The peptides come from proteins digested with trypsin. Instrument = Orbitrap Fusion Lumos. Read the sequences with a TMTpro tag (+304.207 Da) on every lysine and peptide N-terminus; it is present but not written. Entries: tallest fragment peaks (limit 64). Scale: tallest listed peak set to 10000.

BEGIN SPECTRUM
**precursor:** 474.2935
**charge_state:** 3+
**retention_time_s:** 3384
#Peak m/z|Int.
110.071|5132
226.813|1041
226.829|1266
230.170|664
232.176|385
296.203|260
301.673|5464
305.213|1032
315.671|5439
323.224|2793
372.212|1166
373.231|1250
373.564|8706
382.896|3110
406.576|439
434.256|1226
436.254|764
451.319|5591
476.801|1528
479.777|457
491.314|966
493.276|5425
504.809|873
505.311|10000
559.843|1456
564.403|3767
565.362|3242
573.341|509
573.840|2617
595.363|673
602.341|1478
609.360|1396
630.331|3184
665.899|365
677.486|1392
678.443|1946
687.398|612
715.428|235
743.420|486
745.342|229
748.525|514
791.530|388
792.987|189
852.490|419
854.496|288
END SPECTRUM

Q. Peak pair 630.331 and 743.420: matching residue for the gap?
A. Gap of 113.089 observed, consistent with residue mass 113.084 for leucine or isoleucine (L/I).

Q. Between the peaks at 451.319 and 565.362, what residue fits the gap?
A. A difference of 114.043 is observed; it matches asparagine (N), residue mass 114.043.

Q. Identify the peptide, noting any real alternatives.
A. MGHLLNK
Reliability: high

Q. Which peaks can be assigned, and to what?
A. 110.07 immonium H, 305.21 whole tag, 315.67 b3^2, 372.21 b4^2, 436.25 b1, 451.32 y1, 493.28 b2, 565.36 y2, 602.34 a3, 630.33 b3, 678.44 y3, 715.43 a4, 743.42 b4, 791.53 y4

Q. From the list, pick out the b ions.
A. b1, b2, b3 and b4.

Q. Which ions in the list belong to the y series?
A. y1, y2, y3 and y4.

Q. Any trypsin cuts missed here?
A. Zero missed sites.